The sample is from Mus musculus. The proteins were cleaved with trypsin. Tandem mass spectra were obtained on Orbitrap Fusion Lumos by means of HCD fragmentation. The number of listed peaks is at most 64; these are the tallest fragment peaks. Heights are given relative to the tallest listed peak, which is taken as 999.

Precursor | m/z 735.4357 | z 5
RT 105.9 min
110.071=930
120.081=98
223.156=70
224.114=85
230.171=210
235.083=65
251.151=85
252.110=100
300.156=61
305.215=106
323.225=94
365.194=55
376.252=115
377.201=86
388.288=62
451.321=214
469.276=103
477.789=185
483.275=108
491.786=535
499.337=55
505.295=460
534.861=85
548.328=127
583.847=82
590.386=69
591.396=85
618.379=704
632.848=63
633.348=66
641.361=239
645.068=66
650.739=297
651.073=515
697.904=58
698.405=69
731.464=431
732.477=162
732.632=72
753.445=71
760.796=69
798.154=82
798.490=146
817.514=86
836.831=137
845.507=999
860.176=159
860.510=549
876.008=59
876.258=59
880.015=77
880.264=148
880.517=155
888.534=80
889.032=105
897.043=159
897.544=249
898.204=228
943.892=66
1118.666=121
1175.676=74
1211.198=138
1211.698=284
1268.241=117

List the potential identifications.
* [TMTpro]-AEIINHLADLLTDQREEILLANK[TMTpro]K[TMTpro] - very strong, 99%

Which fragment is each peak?
- imm(H), 110.071
- internal-HL-CO, 223.156
- internal-NH-CO, 224.114
- internal-HL, 251.151
- internal-NH, 252.110
- internal-LAD, 300.156
- intact tag, 305.215
- internal-INH, 365.194
- b1, 376.252
- y1, 451.321
- b6-NH3^2, 483.275
- b6^2, 491.786
- y3^2, 499.337
- b2, 505.295
- y4^2, 534.861
- b7^2, 548.328
- b8^2, 583.847
- a3, 590.386
- y5^2, 591.396
- b3, 618.379
- b9-NH3^2, 632.848
- b9-NH3^2 M+1, 633.348
- b9^2, 641.361
- y11^3, 650.739
- y11^3 M+1, 651.073
- b10^2, 697.904
- b10^2 M+1, 698.405
- b4, 731.464
- y15^3, 798.154
- y15^3 M+1, 798.490
- a5, 817.514
- b5, 845.507
- y17^3, 860.176

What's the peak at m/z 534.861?
Ion: y4^2. m/z: 534.861. Corresponds to the last 4 residues (ANKK), charge 2+.

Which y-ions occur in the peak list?
y1, y3, y4, y5, y11, y15 and y17.

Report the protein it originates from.
Delta-1-pyrroline-5-carboxylate synthase (Aldh18a1, Q9Z110), residues 386 to 409.

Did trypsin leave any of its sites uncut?
2: after R15 and K23.